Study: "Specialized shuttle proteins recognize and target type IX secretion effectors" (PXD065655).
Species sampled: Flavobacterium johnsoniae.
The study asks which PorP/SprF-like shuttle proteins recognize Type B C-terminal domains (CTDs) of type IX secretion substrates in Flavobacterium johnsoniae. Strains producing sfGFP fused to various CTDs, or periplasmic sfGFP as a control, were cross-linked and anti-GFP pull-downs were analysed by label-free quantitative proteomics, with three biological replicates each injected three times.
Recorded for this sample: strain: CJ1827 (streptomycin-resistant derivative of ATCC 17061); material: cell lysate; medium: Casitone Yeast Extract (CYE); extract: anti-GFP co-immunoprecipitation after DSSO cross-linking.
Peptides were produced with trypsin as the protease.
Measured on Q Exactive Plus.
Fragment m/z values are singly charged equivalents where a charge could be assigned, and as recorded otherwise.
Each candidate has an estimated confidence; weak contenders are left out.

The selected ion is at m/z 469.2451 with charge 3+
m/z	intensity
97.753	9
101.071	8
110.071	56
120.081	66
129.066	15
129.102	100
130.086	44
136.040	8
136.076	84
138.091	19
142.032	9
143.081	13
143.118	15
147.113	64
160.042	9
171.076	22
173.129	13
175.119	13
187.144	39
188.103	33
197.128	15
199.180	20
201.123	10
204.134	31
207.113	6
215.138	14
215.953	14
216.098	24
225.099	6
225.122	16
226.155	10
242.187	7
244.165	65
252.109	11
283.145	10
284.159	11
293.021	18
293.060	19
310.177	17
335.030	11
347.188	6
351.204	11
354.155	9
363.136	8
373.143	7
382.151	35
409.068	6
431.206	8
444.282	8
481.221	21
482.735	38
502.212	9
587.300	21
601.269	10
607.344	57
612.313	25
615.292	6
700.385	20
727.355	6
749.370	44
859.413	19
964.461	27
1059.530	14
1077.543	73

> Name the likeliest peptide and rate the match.
#1 NTILSQHNFFGK [0.99]

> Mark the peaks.
101.07 [immonium Q], 110.07 [immonium H], 120.08 [immonium F], 129.10 [y(1)-H2O], 130.09 [y(1)-NH3], 147.11 [y(1)], 188.10 [a(2)], 204.13 [y(2)], 216.10 [b(2)], 351.20 [y(3)], 482.74 [y(8)(2+)], 587.30 [y(10)-NH3(2+)], 612.31 [y(5)], 749.37 [y(6)], 964.46 [y(8)], 1059.53 [y(9)-H2O], 1077.54 [y(9)]

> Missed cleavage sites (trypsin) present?
No missed sites.

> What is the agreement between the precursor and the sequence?
The expected m/z is 469.2456, making the error -1.1 ppm.